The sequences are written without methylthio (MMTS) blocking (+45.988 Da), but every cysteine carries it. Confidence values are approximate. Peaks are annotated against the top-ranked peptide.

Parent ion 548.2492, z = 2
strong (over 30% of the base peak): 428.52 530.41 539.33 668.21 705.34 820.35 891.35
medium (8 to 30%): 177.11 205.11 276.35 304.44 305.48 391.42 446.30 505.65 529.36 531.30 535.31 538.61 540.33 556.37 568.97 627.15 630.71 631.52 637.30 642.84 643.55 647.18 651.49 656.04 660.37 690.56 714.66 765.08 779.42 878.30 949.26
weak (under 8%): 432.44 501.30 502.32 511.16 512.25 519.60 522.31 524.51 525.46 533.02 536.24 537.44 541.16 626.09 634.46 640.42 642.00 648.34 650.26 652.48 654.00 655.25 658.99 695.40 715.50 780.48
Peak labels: 428.52 [y4+]; 556.37 [y5+ +Q]; 705.34 [y6+ +C]; 820.35 [y7+ +D]; 891.35 [y8+ +A]; 446.30 [y8++]; 205.11 [b2+ +GF]; 276.35 [b3+ +A]; 668.21 [b6+ +DCQ]; 765.08 [b7+ +P]; 878.30 [b8+ +L]; 949.26 [b9+ +A]; 522.31 [b5-H2O+]; 650.26 [b6-H2O+]; 177.11 [a2+]; 512.25 [a5+]; 539.33 [parent-H2O++]
Best match: GFADCQPLAK, probability 0.99
Chemical formula: C47H74N12O14S2; Calculated monoisotopic mass: 1094.4889 Da; Intensity explained: 49%; Bond coverage: 8 of 9; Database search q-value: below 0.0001; Protein match: Maternal protein exuperantia (BEMITA_LOCUS10617, A0A9P0AJI7); Protein's organism: Bemisia tabaci

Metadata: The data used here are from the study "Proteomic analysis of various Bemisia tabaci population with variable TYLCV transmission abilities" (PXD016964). The sample comes from Bemisia tabaci. Sample details: material: whole adult insects; medium: cotton seedlings. The proteins were cleaved with trypsin. Instrument | LTQ Orbitrap Velos. Expect fragment mass errors of up to 0.5 m/z.